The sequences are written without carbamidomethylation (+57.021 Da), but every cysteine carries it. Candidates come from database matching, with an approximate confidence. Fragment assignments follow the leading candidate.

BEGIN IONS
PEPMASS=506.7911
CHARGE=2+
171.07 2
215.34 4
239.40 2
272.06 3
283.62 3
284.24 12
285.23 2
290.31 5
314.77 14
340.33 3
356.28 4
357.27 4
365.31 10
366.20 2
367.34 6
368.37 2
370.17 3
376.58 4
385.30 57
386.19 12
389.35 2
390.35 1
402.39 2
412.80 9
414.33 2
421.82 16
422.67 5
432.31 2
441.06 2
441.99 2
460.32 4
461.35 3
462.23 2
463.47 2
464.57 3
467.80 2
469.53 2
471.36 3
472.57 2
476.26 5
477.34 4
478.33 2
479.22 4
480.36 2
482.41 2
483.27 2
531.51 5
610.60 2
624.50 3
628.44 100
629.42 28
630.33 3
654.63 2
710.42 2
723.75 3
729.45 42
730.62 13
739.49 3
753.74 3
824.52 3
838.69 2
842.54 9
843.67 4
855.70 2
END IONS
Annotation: 284.24 [b2]; 314.77 [y5(2+)]; 357.27 [a3]; 365.31 [y6(2+)]; 367.34 [b3-H2O]; 368.37 [b3-H2O isotope]; 385.30 [b3]; 412.80 [y7-H2O(2+)]; 421.82 [y7(2+)]; 628.44 [y5]; 629.42 [y5 isotope]; 729.45 [y6]; 730.62 [y6 isotope]; 824.52 [y7-H2O]; 842.54 [y7]; 843.67 [y7 isotope]
Proposed sequence: K(ac)ITEINPR 90% or (ac)-KITEINPR 5%
Too few site-determining ions to place the modification firmly.
Mods: acetylation on K1 | Measured neutral mass: 1011.568 Da

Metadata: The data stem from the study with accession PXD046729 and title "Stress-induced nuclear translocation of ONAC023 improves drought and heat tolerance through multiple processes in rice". The origin of the sample is Oryza sativa. The sample: strain: Zhonghua 11 (japonica); material: seedlings; extract: anti-FLAG immunoprecipitation, in-gel trypsin digest. Instrument = LTQ Orbitrap Velos. Fragment m/z values are accurate only to about 0.5.